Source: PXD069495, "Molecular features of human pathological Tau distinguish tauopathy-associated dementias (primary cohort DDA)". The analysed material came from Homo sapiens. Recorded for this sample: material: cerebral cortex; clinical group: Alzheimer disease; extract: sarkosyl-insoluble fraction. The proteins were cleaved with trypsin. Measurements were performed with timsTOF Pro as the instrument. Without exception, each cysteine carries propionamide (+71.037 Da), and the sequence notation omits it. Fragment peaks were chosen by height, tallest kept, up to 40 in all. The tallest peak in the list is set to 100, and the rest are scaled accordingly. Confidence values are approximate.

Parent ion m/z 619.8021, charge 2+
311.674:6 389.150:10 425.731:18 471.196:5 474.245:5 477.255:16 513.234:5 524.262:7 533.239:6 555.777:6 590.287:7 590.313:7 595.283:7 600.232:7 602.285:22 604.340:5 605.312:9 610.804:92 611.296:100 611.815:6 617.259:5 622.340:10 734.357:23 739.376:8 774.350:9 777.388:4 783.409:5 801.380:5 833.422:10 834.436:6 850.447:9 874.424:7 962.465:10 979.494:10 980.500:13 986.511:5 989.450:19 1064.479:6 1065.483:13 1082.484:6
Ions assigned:
311.674  y4^2+
389.150  b3
425.731  y6^2+
471.196  b4-NH3
477.255  y3-NH3
555.777  y8^2+
600.232  b5-NH3
605.312  y4-NH3
610.804  p-H2O^2+
611.296  p-NH3^2+
617.259  b5
622.340  y4
734.357  y5-NH3
833.422  y6-NH3
850.447  y6
962.465  y7-NH3
979.494  y7
1064.479  b8
Putative IDs:
- QMEVEQYRR (99%)
Mods: none; Formula: C51H83N17O17S; Calculated monoisotopic mass: 1237.5874 Da; Explained intensity: 66%; Backbone bonds with an ion: 5 of 8; Protein: V-type proton ATPase subunit G 2 (ATP6V1G2, O95670); Neutral mass: 1237.590 Da; Order not shown by the fragments: V4-E5, Q6-R8